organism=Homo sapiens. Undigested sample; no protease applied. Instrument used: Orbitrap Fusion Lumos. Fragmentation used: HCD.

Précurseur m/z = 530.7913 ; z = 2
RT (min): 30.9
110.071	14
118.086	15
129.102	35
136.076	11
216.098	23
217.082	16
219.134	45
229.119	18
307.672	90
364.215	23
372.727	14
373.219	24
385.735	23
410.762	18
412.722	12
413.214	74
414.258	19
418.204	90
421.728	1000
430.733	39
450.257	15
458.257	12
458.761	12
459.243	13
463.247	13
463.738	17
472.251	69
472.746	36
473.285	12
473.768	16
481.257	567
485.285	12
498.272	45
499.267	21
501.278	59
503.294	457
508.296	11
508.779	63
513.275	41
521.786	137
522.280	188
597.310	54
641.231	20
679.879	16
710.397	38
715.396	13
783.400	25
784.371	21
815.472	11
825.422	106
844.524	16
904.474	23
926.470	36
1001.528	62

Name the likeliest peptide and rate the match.
1. RTRAELDTV: 0.99

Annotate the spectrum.
* 421.728 = b7(2+)
* 522.280 = prec-17(2+)
* 521.786 = prec-18(2+)
* 825.422 = b7-17
* 307.672 = b5(2+)
* 413.214 = b7-17(2+)
* 472.251 = b8(2+)
* 597.310 = b5-17
* 219.134 = y2
* 710.397 = b6-17
* 926.470 = b8-17
* 364.215 = b6(2+)
* 904.474 = y8
* 414.258 = b3
* 229.119 = internal LD
* 463.738 = b8-17(2+)
* 217.082 = internal DT
* 118.086 = y1
* 463.247 = b8-18(2+)
* 412.722 = b7-18(2+)

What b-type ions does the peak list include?
b3, b5, b6, b7 and b8.

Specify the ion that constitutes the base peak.
mz=421.728; ion=b7(2+); description=the first 7 residues (RTRAELD), charge 2+